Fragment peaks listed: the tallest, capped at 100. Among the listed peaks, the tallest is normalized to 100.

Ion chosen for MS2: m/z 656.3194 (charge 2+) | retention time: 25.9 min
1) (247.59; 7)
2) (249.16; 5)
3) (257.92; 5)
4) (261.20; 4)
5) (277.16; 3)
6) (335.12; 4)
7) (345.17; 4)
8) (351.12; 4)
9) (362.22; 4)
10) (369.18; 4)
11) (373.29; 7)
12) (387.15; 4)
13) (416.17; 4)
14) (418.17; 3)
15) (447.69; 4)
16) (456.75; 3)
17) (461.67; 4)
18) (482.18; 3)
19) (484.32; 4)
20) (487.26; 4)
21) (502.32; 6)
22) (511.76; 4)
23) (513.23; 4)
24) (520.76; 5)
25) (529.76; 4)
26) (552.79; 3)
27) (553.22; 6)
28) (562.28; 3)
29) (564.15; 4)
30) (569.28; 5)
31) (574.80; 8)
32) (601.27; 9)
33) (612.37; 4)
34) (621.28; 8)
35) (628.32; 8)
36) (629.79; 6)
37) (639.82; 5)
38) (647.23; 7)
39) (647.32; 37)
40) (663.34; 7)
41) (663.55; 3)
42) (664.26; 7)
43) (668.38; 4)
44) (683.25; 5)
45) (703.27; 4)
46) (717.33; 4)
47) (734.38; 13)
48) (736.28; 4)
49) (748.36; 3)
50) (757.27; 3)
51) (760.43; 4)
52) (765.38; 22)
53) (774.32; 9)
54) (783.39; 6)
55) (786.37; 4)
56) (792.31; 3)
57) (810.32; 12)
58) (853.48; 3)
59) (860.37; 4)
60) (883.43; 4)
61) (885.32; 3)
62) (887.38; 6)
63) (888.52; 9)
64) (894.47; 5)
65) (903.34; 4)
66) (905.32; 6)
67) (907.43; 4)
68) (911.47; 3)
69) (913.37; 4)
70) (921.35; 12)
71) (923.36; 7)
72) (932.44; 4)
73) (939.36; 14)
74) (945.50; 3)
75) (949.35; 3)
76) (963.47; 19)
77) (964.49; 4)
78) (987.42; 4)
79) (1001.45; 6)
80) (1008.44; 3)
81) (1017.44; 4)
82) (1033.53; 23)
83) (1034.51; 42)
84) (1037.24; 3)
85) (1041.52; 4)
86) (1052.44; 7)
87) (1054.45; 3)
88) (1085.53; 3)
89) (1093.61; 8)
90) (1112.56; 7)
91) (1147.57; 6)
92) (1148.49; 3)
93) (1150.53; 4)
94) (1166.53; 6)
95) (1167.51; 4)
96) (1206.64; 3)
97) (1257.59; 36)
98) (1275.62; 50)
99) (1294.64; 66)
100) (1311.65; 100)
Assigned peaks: y3 (373.29); y4 (502.32); y6 (783.39); y7 (911.47); y8(2+) (520.76); b7 (810.32); b8 (939.36); b9 (1052.44); y4-18 (484.32); y5-18 (612.37); y6-18 (765.38); y8-18(2+) (511.76); b6-18 (664.26); b7-18 (792.31); b8-18 (921.35); b8-17(2+) (461.67); b10-17 (1148.49); precursor-18(2+) (647.32)
Match: EAAEKEQELLK with an aluminium ion in place of three protons (+23.958 Da) (unlocalised)
Reliability: good
Source protein: Guanylate-binding protein 6 (GBP6, Q6ZN66); Species: Homo sapiens

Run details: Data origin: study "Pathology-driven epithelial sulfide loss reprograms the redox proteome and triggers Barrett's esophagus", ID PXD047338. Sample organism: Homo sapiens. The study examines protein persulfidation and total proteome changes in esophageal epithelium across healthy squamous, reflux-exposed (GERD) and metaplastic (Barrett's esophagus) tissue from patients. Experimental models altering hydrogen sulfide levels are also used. Experimental condition: material: esophageal biopsy. Peptides were generated by digestion with trypsin. Instrument for these spectra: timsTOF Pro 2.